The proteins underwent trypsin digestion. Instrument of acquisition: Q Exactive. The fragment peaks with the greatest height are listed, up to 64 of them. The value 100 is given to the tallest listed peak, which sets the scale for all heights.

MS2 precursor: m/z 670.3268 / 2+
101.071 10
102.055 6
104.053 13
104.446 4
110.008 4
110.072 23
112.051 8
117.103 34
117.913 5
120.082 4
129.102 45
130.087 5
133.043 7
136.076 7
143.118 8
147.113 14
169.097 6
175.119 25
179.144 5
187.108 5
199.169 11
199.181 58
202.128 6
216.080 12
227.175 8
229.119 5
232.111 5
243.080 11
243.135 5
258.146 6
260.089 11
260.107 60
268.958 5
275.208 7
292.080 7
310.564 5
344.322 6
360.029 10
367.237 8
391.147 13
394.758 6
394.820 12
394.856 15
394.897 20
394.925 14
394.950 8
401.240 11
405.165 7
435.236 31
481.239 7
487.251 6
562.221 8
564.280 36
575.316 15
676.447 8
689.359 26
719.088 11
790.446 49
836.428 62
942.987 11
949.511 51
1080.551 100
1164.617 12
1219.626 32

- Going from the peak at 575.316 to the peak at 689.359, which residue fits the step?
  The residue matching the gap of 114.043 is asparagine (N), residue mass 114.043.

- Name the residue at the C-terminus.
  K = lysine.

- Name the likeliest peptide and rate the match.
  VC(cam)MLFNGQDKK, probability 99%

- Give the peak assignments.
  147.11 y1 +K; 275.21 y2 +K; 575.32 y5 +GQD; 689.36 y6 +N; 836.43 y7 +F; 949.51 y8 +L; 1080.55 y9 +M; 260.11 b2 +VC(cam); 391.15 b3 +M; 129.10 y1-18; 130.09 y1-17; 232.11 a2; 405.17 internal C(cam)ML; 101.07 immonium Q; 104.05 immonium M; 120.08 immonium F; 133.04 immonium C(cam)

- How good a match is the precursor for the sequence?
  The computed m/z is 670.3285; the error is therefore -2.5 ppm.